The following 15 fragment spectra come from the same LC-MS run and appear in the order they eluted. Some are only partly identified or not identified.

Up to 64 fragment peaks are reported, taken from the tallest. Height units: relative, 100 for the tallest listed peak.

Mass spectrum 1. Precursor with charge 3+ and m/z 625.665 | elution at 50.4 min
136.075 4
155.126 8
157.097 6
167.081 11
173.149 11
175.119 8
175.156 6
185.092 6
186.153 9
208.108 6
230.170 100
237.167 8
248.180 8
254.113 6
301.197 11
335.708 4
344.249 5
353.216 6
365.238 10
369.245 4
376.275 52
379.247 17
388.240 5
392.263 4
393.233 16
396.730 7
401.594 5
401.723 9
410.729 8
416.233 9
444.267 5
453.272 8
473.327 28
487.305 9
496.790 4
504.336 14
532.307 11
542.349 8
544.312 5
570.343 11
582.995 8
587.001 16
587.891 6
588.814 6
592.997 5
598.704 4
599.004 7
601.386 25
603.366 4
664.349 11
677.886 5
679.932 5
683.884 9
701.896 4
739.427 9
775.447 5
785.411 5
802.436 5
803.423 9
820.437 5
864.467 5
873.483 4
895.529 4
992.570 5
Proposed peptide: [TMT6plex]-RYPSSIS[Phospho]SSPQK[TMT6plex]
Confidence: 0.50
Alternatives: [TMT6plex]-RYPSSISSS[Phospho]PQK[TMT6plex] (0.25); [TMT6plex]-RYPSS[Phospho]ISSSPQK[TMT6plex] (0.05)
What each peak is (best match): 136.075 (imm(Y)), 230.170 (tag ion), 301.197 (y3++), 335.708 (y4-H2O++), 376.275 (y1), 401.723 (b5-H2O++), 410.729 (b5++), 487.305 (y2-NH3), 504.336 (y2), 532.307 (b2-NH3), 588.814 (b9-H3PO4++), 601.386 (y3), 775.447 (y5), 802.436 (b5-H2O), 803.423 (b5-NH3)

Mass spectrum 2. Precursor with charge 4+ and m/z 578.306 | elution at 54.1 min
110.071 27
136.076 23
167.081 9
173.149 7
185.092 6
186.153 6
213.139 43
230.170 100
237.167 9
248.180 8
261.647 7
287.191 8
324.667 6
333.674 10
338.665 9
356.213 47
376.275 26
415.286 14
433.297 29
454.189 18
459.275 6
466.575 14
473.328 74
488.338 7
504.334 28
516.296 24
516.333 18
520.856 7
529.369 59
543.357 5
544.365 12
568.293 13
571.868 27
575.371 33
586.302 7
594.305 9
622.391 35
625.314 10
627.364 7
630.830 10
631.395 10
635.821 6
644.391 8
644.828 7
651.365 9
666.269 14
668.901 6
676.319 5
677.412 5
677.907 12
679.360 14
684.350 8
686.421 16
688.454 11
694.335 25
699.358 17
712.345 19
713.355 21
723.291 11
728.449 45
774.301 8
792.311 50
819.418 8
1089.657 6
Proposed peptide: [TMT6plex]-AGTGYAS[Phospho]PDRTHVLAAGK[TMT6plex]
Confidence: 0.98
Mods: a TMT 6/10/11-plex tag on the N-terminus, phosphorylation on S7 and a TMT 6/10/11-plex tag on K18
Chemical formula: C92[13C]8H163N26[15N]2O32P
Explained intensity: 33%
Backbone bonds with an ion: 8 of 17
Taxon: Homo sapiens
What each peak is: 110.071 (imm(H)), 136.076 (imm(Y)), 230.170 (tag ion), 376.275 (y1), 415.286 (y2-H2O), 433.297 (y2), 459.275 (b3), 504.334 (y3), 516.296 (b4), 575.371 (y4), 594.305 (b10-H3PO4++), 644.828 (b11-H3PO4++), 651.365 (a5), 679.360 (b5), 688.454 (y5), 713.355 (b12-H3PO4++), 819.418 (b7-H3PO4)

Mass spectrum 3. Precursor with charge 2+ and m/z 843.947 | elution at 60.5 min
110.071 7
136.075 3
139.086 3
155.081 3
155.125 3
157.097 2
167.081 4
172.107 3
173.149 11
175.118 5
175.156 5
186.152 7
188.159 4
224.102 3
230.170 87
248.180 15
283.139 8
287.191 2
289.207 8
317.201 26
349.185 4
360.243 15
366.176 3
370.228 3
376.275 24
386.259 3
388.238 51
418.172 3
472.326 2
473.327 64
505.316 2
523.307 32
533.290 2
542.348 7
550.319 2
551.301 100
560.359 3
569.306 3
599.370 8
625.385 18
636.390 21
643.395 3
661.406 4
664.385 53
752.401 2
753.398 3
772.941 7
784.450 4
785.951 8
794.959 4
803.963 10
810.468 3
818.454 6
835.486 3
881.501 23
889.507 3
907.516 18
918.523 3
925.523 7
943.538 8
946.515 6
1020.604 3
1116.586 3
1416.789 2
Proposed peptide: [TMT6plex]-SAYLPGQT[Phospho]SPK[TMT6plex]
Confidence: 0.65
Alternatives: [TMT6plex]-SAYLPGQTS[Phospho]PK[TMT6plex] (0.30)
Taxon: Homo sapiens
What each peak is (best match): 136.075 (imm(Y)), 155.081 (PG internal), 230.170 (tag ion), 283.139 (PGQ internal), 289.207 (a1), 317.201 (b1), 360.243 (a2), 370.228 (b2-H2O), 376.275 (y1), 388.238 (b2), 473.327 (y2), 523.307 (a3), 533.290 (b3-H2O), 542.348 (y3-H2O), 551.301 (b3), 560.359 (y3), 636.390 (a4), 643.395 (y4-H3PO4), 664.385 (b4), 794.959 (parent-H3PO4++), 818.454 (b6), 918.523 (a7), 925.523 (y7-H3PO4), 946.515 (b7), 1116.586 (b9-H3PO4)

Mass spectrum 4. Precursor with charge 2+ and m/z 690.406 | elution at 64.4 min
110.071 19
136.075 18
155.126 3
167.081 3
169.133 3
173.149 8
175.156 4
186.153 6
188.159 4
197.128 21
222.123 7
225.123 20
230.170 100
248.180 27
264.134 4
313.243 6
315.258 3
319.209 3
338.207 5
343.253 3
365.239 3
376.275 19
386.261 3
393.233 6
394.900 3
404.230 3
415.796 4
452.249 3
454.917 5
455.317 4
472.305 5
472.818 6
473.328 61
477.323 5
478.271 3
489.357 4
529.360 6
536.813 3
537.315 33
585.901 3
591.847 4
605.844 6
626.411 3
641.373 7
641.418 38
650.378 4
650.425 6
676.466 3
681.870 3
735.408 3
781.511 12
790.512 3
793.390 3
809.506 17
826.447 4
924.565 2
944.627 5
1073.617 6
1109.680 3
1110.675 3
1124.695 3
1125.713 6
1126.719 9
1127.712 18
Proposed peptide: [Acetyl]-S[Phospho]LLNK[TMT6plex]PK[TMT6plex]
Confidence: 0.99
Mods: acetylation on the N-terminus, phosphorylation on S1, a TMT 6/10/11-plex tag on K5 and a TMT 6/10/11-plex tag on K7
Chemical formula: C54[13C]8H109N12[15N]2O18P
Explained intensity: 46%
Backbone bonds with an ion: 5 of 6
Taxon: Homo sapiens
What each peak is: 225.123 (b2-H3PO4), 230.170 (tag ion), 338.207 (b3-H3PO4), 376.275 (y1), 452.249 (b4-H3PO4), 455.317 (y2-H2O), 472.818 (y4++), 473.328 (y2), 529.360 (y5++), 585.901 (y6++), 641.418 (parent-H3PO4++), 809.506 (b5-H3PO4), 944.627 (y4)

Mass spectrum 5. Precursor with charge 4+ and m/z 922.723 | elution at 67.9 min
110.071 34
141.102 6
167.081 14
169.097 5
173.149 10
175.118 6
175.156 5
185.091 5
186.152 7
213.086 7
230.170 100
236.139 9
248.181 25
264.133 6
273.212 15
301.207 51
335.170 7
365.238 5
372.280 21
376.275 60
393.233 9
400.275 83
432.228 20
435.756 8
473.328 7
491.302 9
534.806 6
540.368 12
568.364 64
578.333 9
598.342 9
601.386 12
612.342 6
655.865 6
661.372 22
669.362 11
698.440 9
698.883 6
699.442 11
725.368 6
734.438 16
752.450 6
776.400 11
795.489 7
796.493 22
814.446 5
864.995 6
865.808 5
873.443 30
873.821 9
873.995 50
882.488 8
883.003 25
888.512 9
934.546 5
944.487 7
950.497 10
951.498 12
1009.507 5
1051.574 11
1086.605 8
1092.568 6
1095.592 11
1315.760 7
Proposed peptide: [TMT6plex]-AVPAPS[Phospho]PGPTHNSPELGRPPAAGVLAPDM[Oxidation]SDK[TMT6plex]
Confidence: 0.65
Alternatives: [TMT6plex]-AVPAPSPGPT[Phospho]HNSPELGRPPAAGVLAPDM[Oxidation]SDK[TMT6plex] (0.20)
Taxon: Homo sapiens
What each peak is (best match): 110.071 (imm(H)), 230.170 (tag ion), 273.212 (a1), 301.207 (b1), 372.280 (a2), 376.275 (y1), 400.275 (b2), 491.302 (y2), 540.368 (a4), 568.364 (b4), 578.333 (y3), 612.342 (b11-H3PO4++), 661.372 (y4-CH4SO), 669.362 (b12-H3PO4++), 725.368 (y4), 734.438 (b6-H3PO4), 776.400 (y5-CH4SO), 888.512 (b8-H3PO4), 944.487 (y7-CH4SO), 1086.605 (b10-H3PO4)

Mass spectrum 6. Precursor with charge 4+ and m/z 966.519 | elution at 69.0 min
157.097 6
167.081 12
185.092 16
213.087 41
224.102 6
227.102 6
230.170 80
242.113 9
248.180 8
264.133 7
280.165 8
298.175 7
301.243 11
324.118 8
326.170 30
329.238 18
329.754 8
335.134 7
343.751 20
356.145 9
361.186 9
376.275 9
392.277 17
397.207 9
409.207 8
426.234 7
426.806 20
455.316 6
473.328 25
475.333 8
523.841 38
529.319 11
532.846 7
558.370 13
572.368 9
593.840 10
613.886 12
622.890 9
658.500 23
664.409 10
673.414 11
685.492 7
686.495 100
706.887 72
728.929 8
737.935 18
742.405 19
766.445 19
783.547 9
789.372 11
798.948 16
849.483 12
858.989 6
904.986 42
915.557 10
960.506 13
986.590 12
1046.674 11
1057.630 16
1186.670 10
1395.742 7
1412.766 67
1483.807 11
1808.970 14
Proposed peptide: [TMT6plex]-VK[TMT6plex]PPPS[Phospho]PTTEGPSLQPDLAPEEAAGTQRPK[TMT6plex]
Confidence: 0.98
Mods: a TMT 6/10/11-plex tag on the N-terminus, a TMT 6/10/11-plex tag on K2, phosphorylation on S6 and a TMT 6/10/11-plex tag on K30
Chemical formula: C159[13C]12H280N40[15N]3O55P
Explained intensity: 85%
Backbone bonds with an ion: 13 of 29
Taxon: Homo sapiens
What each peak is: 157.097 (PS-CO internal), 167.081 (PS-H2O internal), 185.092 (PS internal), 213.087 (PD internal), 224.102 (GPS-H2O internal), 227.102 (PE internal), 230.170 (tag ion), 242.113 (GPS internal), 280.165 (PSL-H2O internal), 298.175 (PSL internal), 301.243 (a1), 326.170 (PDL internal), 329.238 (b1), 343.751 (b2++), 356.145 (PEE internal), 376.275 (y1), 392.277 (b3++), 397.207 (PDLA internal), 426.234 (PSLQ internal), 455.316 (y2-H2O), 473.328 (y2), 523.841 (b6-H3PO4++), 529.319 (y8++), 572.368 (b7-H3PO4++), 593.840 (y9++), 622.890 (b8-H3PO4++), 658.500 (a2), 673.414 (b9-H3PO4++), 686.495 (b2), 706.887 (y11++), 737.935 (b10-H3PO4++), 742.405 (y12++), 766.445 (b11-H3PO4++), 783.547 (b3), 798.948 (y13++), 904.986 (y15++), 915.557 (y6), 960.506 (y16-NH3++), 986.590 (y7), 1046.674 (b6-H3PO4), 1057.630 (y8), 1186.670 (y9), 1395.742 (y11-NH3), 1412.766 (y11), 1483.807 (y12), 1808.970 (y15)

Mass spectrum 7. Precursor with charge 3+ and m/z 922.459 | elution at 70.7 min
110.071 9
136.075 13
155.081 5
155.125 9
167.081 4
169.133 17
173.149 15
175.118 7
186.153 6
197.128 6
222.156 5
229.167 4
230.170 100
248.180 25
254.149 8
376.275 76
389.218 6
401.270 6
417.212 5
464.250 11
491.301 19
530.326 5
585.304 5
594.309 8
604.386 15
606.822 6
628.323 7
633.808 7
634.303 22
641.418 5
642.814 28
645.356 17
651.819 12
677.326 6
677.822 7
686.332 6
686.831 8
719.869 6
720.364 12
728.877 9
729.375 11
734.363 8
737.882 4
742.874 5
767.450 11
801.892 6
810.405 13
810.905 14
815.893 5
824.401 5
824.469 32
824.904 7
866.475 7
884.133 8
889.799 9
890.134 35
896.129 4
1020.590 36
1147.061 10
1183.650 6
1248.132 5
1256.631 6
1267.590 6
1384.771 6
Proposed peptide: [TMT6plex]-GRSDRGS[Phospho]GQGDSLYPVGYLDK[TMT6plex]
Confidence: 0.90
Alternatives: [TMT6plex]-GRSDRGSGQGDS[Phospho]LYPVGYLDK[TMT6plex] (0.05)
Mods: a TMT 6/10/11-plex tag on the N-terminus, phosphorylation on S7 and a TMT 6/10/11-plex tag on K21
Chemical formula: C110[13C]8H188N31[15N]2O41P
Explained intensity: 57%
Backbone bonds with an ion: 10 of 20
Taxon: Homo sapiens
What each peak is (best match): 136.075 (imm(Y)), 169.133 (PV-CO internal), 197.128 (PV internal), 230.170 (tag ion), 254.149 (PVG internal), 376.275 (y1), 417.212 (YPVG internal), 464.250 (b7-H3PO4++), 491.301 (y2), 530.326 (b3), 585.304 (b10-H3PO4++), 604.386 (y3), 628.323 (b4-NH3), 642.814 (b11-H3PO4++), 645.356 (b4), 686.332 (b12-H3PO4++), 686.831 (b12-H3PO4++ iso1), 742.874 (b13-H3PO4++), 767.450 (y4), 824.401 (b14-H3PO4++), 824.469 (y5), 824.904 (b14-H3PO4++ iso1), 889.799 (parent-H3PO4+++), 1020.590 (y7), 1183.650 (y8), 1267.590 (b10)

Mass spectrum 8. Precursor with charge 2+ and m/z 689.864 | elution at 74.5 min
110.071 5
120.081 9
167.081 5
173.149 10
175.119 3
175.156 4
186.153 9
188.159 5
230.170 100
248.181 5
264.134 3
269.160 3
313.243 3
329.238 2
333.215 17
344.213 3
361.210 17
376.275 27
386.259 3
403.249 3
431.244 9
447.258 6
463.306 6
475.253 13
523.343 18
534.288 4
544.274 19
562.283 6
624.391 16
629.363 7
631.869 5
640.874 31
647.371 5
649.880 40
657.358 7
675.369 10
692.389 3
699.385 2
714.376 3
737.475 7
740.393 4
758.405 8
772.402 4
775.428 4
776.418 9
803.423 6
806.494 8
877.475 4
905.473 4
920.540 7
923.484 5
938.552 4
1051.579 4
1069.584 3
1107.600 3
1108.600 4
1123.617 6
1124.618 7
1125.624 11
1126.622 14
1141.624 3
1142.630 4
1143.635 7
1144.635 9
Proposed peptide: [TMT6plex]-MNS[Phospho]LTFK[TMT6plex]
Confidence: 0.98
Mods: a TMT 6/10/11-plex tag on the N-terminus, phosphorylation on S3 and a TMT 6/10/11-plex tag on K7
Chemical formula: C53[13C]8H102N11[15N]2O18PS
Explained intensity: 53%
Backbone bonds with an ion: 6 of 6
Taxon: Homo sapiens
What each peak is: 120.081 (imm(F)), 230.170 (tag ion), 333.215 (a1), 361.210 (b1), 376.275 (y1), 447.258 (a2), 475.253 (b2), 523.343 (y2), 544.274 (b3-H3PO4), 624.391 (y3), 640.874 (parent-H3PO4++), 657.358 (b4-H3PO4), 737.475 (y4), 758.405 (b5-H3PO4), 806.494 (y5-H3PO4), 905.473 (b6-H3PO4), 920.540 (y6-H3PO4)

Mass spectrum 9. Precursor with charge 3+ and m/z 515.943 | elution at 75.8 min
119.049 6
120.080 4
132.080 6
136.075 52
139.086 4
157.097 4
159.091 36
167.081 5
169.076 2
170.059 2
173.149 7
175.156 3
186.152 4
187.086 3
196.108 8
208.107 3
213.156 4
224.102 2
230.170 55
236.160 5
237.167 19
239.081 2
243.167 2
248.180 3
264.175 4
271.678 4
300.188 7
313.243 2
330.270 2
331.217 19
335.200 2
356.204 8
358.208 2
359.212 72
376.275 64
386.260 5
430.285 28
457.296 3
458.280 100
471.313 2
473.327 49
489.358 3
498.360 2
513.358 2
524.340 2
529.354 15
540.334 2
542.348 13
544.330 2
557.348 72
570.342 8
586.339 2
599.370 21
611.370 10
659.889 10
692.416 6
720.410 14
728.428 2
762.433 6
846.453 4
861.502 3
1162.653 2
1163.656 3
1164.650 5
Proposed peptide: [TMT6plex]-EVVYWS[Phospho]PK[TMT6plex]
Confidence: 0.99
Mods: a TMT 6/10/11-plex tag on the N-terminus, phosphorylation on S6 and a TMT 6/10/11-plex tag on K8
Chemical formula: C65[13C]8H111N12[15N]2O20P
Explained intensity: 76%
Backbone bonds with an ion: 6 of 7
Taxon: Homo sapiens
What each peak is: 136.075 (imm(Y)), 159.091 (imm(W)), 230.170 (tag ion), 237.167 (y2++), 271.678 (y3-H3PO4++), 331.217 (a1), 359.212 (b1), 376.275 (y1), 430.285 (a2), 458.280 (b2), 473.327 (y2), 529.354 (a3), 542.348 (y3-H3PO4), 557.348 (b3), 692.416 (a4), 720.410 (b4), 728.428 (y4-H3PO4)

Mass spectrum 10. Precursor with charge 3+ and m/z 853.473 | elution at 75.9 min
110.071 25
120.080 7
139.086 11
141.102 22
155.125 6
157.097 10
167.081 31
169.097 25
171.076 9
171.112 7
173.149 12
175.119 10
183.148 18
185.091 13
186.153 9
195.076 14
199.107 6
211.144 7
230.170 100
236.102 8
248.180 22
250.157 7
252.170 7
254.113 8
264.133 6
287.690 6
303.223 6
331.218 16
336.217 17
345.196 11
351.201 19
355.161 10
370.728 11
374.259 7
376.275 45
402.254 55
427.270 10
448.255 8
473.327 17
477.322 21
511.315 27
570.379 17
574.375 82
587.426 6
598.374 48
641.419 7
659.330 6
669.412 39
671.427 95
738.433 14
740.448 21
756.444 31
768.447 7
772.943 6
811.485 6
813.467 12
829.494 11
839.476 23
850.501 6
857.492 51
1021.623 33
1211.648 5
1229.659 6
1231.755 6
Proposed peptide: [TMT6plex]-TAPVASTPSSTPIPALS[Phospho]PPTK[TMT6plex]
Confidence: 0.90
Mods: a TMT 6/10/11-plex tag on the N-terminus, phosphorylation on S17 and a TMT 6/10/11-plex tag on K21
Chemical formula: C106[13C]8H191N24[15N]2O37P
Explained intensity: 78%
Backbone bonds with an ion: 11 of 20
Taxon: Homo sapiens
What each peak is: 141.102 (AP-CO internal), 157.097 (PS-CO internal), 167.081 (PS-H2O internal), 169.097 (AP internal), 171.112 (VA internal), 183.148 (PI-CO internal), 185.091 (PS internal), 199.107 (TP internal), 211.144 (PI internal), 230.170 (tag ion), 287.690 (y3++), 303.223 (a1), 331.218 (b1), 336.217 (y4++), 370.728 (y5-H3PO4++), 374.259 (a2), 376.275 (y1), 402.254 (b2), 427.270 (y6-H3PO4++), 477.322 (y2), 511.315 (y8-H3PO4++), 570.379 (a4), 574.375 (y3), 598.374 (b4), 641.419 (a5), 669.412 (b5), 671.427 (y4), 738.433 (b6-H2O), 740.448 (y5-H3PO4), 756.444 (b6), 829.494 (a7), 839.476 (b7-H2O), 857.492 (b7), 1021.623 (y8-H3PO4), 1211.648 (b11-H2O), 1229.659 (b11), 1231.755 (y10-H3PO4)

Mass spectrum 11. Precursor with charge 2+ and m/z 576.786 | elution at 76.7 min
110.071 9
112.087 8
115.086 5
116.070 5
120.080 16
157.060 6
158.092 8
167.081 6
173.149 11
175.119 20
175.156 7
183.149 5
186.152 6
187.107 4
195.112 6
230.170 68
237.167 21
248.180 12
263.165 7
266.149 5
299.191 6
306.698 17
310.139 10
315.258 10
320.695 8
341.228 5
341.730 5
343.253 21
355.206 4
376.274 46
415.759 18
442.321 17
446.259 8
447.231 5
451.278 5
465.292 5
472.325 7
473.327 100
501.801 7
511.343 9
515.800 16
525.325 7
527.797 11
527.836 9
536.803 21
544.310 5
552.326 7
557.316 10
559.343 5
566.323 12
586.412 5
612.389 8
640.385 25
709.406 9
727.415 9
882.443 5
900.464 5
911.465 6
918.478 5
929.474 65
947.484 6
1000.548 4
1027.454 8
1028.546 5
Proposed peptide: [TMT6plex]-S[Phospho]FLFSSR
Confidence: 0.90
Mods: a TMT 6/10/11-plex tag on the N-terminus and phosphorylation on S1
Chemical formula: C47[13C]4H79N11[15N]O16P
Explained intensity: 18%
Backbone bonds with an ion: 1 of 6
Taxon: Homo sapiens
What each peak is: 112.087 (imm(R-NH3)), 120.080 (imm(F)), 158.092 (y1-NH3), 175.119 (y1), 230.170 (tag ion), 446.259 (b2-H3PO4), 527.797 (parent-H3PO4++), 559.343 (b3-H3PO4)

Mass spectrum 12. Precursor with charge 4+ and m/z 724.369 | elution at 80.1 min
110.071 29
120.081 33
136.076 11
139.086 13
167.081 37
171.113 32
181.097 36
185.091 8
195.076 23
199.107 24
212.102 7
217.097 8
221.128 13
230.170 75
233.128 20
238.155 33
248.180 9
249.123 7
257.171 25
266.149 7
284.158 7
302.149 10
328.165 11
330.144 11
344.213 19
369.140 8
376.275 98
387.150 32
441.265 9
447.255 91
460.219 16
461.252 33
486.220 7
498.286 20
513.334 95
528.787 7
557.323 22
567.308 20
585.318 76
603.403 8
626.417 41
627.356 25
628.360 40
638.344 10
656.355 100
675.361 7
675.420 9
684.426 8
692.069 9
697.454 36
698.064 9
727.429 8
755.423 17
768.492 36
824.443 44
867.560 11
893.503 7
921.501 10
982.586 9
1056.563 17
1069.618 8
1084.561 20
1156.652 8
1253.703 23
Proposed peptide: [TMT6plex]-GGPGSAVS[Phospho]PYPTFNPSSDVAALHK[TMT6plex]
Confidence: 0.99
Mods: a TMT 6/10/11-plex tag on the N-terminus, phosphorylation on S8 and a TMT 6/10/11-plex tag on K24
Chemical formula: C121[13C]8H199N30[15N]2O41P
Explained intensity: 77%
Backbone bonds with an ion: 16 of 23
Taxon: Homo sapiens
What each peak is: 110.071 (imm(H)), 120.081 (imm(F)), 136.076 (imm(Y)), 167.081 (PS-H2O internal), 171.113 (AV internal), 181.097 (PT-H2O internal), 185.091 (PS internal), 199.107 (PT internal), 212.102 (NP internal), 221.128 (TF-CO internal), 230.170 (tag ion), 249.123 (TF internal), 257.171 (y2++), 344.213 (b2), 376.275 (y1), 387.150 (PSSD internal), 441.265 (b3), 460.219 (PTFN internal), 486.220 (PSSDV internal), 498.286 (b4), 513.334 (y2), 557.323 (a5), 567.308 (b5-H2O), 585.318 (b5), 626.417 (y3), 627.356 (y10++), 628.360 (a6), 638.344 (b6-H2O), 656.355 (b6), 697.454 (y4), 727.429 (a7), 755.423 (b7), 768.492 (y5), 824.443 (b8-H3PO4), 867.560 (y6), 921.501 (b9-H3PO4), 982.586 (y7), 1069.618 (y8), 1084.561 (b10-H3PO4), 1156.652 (y9), 1253.703 (y10)

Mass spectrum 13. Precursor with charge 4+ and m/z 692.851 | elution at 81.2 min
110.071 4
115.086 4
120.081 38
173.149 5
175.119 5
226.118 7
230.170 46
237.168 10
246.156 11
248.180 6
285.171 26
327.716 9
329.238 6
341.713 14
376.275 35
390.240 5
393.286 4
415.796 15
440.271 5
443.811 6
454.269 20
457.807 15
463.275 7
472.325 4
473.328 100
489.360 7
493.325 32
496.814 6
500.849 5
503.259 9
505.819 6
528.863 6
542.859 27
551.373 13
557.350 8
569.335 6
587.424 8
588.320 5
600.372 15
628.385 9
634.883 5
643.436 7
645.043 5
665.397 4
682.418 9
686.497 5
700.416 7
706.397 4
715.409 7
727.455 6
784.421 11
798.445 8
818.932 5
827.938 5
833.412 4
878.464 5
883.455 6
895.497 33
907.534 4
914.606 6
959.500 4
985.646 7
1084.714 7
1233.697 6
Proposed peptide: [TMT6plex]-K[TMT6plex]VVEAVNSDS[Phospho]DS[Phospho]EFGIPK[TMT6plex]
Confidence: 0.40
Alternatives: [TMT6plex]-K[TMT6plex]VVEAVNS[Phospho]DS[Phospho]DSEFGIPK[TMT6plex] (0.30); [TMT6plex]-K[TMT6plex]VVEAVNS[Phospho]DSDS[Phospho]EFGIPK[TMT6plex] (0.30)
Taxon: Homo sapiens
What each peak is (best match): 120.081 (imm(F)), 230.170 (tag ion), 237.168 (y2++), 376.275 (y1), 393.286 (b3++), 457.807 (b4++), 473.328 (y2), 493.325 (b5++), 542.859 (b6++), 587.424 (b1), 634.883 (b8-NH3++), 643.436 (y4), 686.497 (b2), 833.412 (b11-NH3++), 914.606 (b4), 985.646 (b5), 1084.714 (b6)

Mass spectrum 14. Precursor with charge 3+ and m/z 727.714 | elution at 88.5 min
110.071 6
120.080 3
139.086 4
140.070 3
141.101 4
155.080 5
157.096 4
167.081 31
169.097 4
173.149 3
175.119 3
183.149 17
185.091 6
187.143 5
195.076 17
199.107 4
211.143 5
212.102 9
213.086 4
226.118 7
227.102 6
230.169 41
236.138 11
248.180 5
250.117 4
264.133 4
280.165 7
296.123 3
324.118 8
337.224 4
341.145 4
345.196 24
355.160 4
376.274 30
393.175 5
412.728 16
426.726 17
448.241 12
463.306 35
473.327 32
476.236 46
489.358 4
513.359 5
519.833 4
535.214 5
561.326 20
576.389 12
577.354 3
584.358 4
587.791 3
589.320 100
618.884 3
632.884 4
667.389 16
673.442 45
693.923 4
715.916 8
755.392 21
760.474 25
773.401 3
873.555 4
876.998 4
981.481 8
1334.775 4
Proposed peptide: [TMT6plex]-DMLPS[Phospho]PEQTLSPLSK[TMT6plex]
Confidence: 0.95
Alternatives: [TMT6plex]-DMLPSPEQT[Phospho]LSPLSK[TMT6plex] (0.05)
Mods: a TMT 6/10/11-plex tag on the N-terminus, phosphorylation on S5 and a TMT 6/10/11-plex tag on K15
Chemical formula: C87[13C]8H160N19[15N]2O32PS
Explained intensity: 65%
Backbone bonds with an ion: 9 of 14
Taxon: Homo sapiens
What each peak is (best match): 157.096 (SP-CO internal), 167.081 (SP-H2O internal), 183.149 (LP-CO internal), 185.091 (SP internal), 199.107 (PE-CO internal), 211.143 (LP internal), 227.102 (PE internal), 230.169 (tag ion), 337.224 (y4++), 345.196 (b1), 355.160 (PEQ internal), 376.274 (y1), 448.241 (a2), 463.306 (y2), 476.236 (b2), 561.326 (a3), 576.389 (y3), 589.320 (b3), 673.442 (y4), 755.392 (b5-H3PO4), 760.474 (y5), 873.555 (y6), 981.481 (b7-H3PO4)

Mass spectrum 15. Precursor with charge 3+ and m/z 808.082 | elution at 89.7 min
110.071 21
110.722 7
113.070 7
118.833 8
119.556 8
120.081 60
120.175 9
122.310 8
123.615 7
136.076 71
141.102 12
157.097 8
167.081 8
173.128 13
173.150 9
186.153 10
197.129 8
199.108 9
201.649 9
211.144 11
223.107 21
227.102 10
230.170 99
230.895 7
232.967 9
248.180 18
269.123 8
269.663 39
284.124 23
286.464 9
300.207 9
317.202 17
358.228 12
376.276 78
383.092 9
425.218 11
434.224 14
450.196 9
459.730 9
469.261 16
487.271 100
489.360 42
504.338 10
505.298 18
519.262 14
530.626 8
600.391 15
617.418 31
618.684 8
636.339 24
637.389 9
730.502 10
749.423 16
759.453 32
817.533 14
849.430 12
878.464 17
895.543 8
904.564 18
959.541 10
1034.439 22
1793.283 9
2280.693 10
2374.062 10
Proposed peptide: [TMT6plex]-SST[Phospho]PPGESYFGVSSLQLK[TMT6plex]
Confidence: 0.75
Alternatives: [TMT6plex]-SS[Phospho]TPPGESYFGVSSLQLK[TMT6plex] (0.15)
Taxon: Homo sapiens
What each peak is (best match): 120.081 (imm(F)), 136.076 (imm(Y)), 230.170 (tag ion), 284.124 (PGE internal), 317.202 (b1), 376.276 (y1), 487.271 (b3-H3PO4), 489.360 (y2), 600.391 (y3-NH3), 617.418 (y3), 730.502 (y4), 817.533 (y5), 904.564 (y6), 1034.439 (b8-H2O)

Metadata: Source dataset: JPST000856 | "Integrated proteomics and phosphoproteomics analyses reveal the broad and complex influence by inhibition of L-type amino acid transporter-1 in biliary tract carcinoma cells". Organism of origin: Homo sapiens. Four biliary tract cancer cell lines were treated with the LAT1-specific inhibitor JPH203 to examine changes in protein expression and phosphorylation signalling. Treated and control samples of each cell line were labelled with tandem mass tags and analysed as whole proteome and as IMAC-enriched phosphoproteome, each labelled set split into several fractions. Sample details: strain: HuCCT1; material: biliary tract cancer cells; extract: IMAC phosphopeptide enrichment. The proteins had been digested by trypsin. MS instrument: Q Exactive.